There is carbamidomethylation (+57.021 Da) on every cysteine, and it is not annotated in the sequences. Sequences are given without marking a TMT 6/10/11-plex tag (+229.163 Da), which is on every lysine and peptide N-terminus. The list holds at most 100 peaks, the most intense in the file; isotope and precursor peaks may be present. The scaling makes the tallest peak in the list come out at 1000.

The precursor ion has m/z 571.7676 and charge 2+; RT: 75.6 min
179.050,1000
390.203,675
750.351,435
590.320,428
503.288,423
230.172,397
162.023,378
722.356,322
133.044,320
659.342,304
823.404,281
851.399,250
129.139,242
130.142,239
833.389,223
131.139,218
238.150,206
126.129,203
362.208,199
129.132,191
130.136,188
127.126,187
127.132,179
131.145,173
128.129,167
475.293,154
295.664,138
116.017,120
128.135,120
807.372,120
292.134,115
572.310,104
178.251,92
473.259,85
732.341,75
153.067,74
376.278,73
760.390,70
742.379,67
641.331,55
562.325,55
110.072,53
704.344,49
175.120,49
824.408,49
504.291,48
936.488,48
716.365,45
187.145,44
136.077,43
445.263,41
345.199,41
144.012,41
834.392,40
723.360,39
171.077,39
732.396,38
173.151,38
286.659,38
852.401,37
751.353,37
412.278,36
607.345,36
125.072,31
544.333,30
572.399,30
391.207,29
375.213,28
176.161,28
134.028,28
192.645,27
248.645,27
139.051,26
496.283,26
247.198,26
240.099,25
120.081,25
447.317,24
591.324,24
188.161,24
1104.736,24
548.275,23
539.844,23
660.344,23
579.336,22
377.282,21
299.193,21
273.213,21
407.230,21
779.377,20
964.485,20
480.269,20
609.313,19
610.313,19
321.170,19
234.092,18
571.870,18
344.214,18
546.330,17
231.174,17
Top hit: CISCTLC, very strong, 98%
Modified residues: only the fixed ones
Molecular formula: C42[13C]4H80N11[15N]O15S3
Matched intensity: 70%
Bond coverage: 6 of 6
Protein match: 4Fe-4S ferredoxin iron-sulfur binding domain protein (Dhaf_3746, B8FRK2)
Species: Desulfitobacterium hafniense
Neutral mass: 1141.521 Da
Residues the ladder does not order: none
Peaks accounted for: {"126.129": "reporter", "127.126": "reporter", "127.132": "reporter", "128.129": "reporter", "128.135": "reporter", "129.132": "reporter", "129.139": "reporter", "130.136": "reporter", "130.142": "reporter", "131.139": "reporter", "131.145": "reporter", "133.044": "imm. C(cam)", "179.050": "y(1)", "230.172": "intact tag", "231.174": "intact tag isotope", "292.134": "y(2)", "362.208": "a(1)", "390.203": "b(1)", "391.207": "b(1) isotope", "475.293": "a(2)", "503.288": "b(2)", "504.291": "b(2) isotope", "562.325": "a(3)", "590.320": "b(3)", "591.324": "b(3) isotope", "722.356": "a(4)", "723.360": "a(4) isotope", "732.341": "b(4)-H2O", "750.351": "b(4)", "751.353": "b(4) isotope", "823.404": "a(5)", "824.408": "a(5) isotope", "833.389": "b(5)-H2O", "834.392": "b(5)-H2O isotope", "851.399": "b(5)", "852.401": "b(5) isotope", "936.488": "a(6)", "964.485": "b(6)"}

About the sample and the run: Origin (species): Desulfitobacterium hafniense DCB-2. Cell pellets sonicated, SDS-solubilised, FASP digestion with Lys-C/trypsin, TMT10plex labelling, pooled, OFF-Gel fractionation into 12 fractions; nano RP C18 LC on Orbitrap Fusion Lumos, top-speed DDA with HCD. Recorded for this sample: strain: DCB-2; material: cells; extract: OFF-Gel peptide fraction; fraction: 07. Digest: trypsin. Precursors were fragmented using HCD; instrument: Orbitrap Fusion Lumos.